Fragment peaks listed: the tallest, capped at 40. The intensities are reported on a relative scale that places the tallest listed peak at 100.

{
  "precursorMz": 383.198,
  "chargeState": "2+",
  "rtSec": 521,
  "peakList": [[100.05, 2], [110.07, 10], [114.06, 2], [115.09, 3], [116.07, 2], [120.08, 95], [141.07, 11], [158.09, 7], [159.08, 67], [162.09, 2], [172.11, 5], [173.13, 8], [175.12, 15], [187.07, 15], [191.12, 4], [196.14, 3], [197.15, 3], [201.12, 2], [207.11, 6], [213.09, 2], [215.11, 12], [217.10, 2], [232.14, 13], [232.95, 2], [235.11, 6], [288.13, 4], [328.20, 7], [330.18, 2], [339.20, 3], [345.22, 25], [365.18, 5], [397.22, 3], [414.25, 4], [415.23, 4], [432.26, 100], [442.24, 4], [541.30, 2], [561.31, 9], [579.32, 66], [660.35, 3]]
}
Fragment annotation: 175.12 (y1), 232.14 (y2), 345.22 (y3), 432.26 (y4), 579.32 (y5), 187.07 (b2), 158.09 (y1-NH3), 215.11 (y2-NH3), 328.20 (y3-NH3), 414.25 (y4-H2O), 415.23 (y4-NH3), 159.08 (a2), 173.13 (int SL-CO), 201.12 (int SL), 207.11 (int FS-CO), 217.10 (int FS-H2O), 235.11 (int FS), 120.08 (imm F)
Interpretation: DAFSLGR
Assignment confidence: 99%
Backbone bonds with an ion: 5 of 6 | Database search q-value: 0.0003 | Stretches of unproven order: D1-A2

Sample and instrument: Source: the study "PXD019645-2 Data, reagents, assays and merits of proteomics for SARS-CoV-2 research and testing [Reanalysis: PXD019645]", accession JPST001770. The sample was digested using trypsin. The instrument was Orbitrap Fusion Lumos.